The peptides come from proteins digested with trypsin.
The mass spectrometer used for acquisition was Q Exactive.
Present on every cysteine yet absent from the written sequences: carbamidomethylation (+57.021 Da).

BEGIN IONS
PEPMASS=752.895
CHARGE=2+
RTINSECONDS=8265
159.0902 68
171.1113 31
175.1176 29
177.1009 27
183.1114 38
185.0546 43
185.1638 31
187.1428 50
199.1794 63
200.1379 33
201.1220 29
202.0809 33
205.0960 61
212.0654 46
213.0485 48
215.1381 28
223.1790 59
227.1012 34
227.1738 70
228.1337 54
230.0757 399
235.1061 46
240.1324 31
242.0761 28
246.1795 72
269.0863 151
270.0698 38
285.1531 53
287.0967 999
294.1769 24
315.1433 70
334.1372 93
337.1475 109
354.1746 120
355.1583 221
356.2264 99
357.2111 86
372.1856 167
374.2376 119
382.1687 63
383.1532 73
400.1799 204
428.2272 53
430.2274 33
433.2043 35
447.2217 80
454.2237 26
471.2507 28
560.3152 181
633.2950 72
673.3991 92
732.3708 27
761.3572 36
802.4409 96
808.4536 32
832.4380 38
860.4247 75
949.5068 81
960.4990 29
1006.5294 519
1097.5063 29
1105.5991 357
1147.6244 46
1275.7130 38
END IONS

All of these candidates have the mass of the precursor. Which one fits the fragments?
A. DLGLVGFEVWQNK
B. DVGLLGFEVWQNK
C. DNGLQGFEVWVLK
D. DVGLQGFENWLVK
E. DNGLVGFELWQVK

(E)
The b and y ion matches total 0 for A, 0 for B, 5 for C, 1 for D and 12 for E.

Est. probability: 99%
Identified fragments: 159.0902 [imm(W)], 171.1113 [GL internal], 177.1009 [GF-CO internal], 200.1379 [QV-CO internal], 202.0809 [a2], 205.0960 [GF internal], 212.0654 [b2-H2O], 213.0485 [b2-NH3], 228.1337 [QV internal], 230.0757 [b2], 246.1795 [y2], 269.0863 [b3-H2O], 270.0698 [b3-NH3], 285.1531 [NGL internal], 287.0967 [b3], 315.1433 [WQ internal], 334.1372 [GFE internal], 356.2264 [y3-H2O], 357.2111 [y3-NH3], 372.1856 [a4], 374.2376 [y3], 382.1687 [b4-H2O], 383.1532 [b4-NH3], 400.1799 [b4], 428.2272 [LWQ internal], 433.2043 [VGFE internal], 447.2217 [GFEL internal], 560.3152 [y4], 673.3991 [y5], 802.4409 [y6], 949.5068 [y7], 1006.5294 [y8], 1105.5991 [y9], 1275.7130 [y11]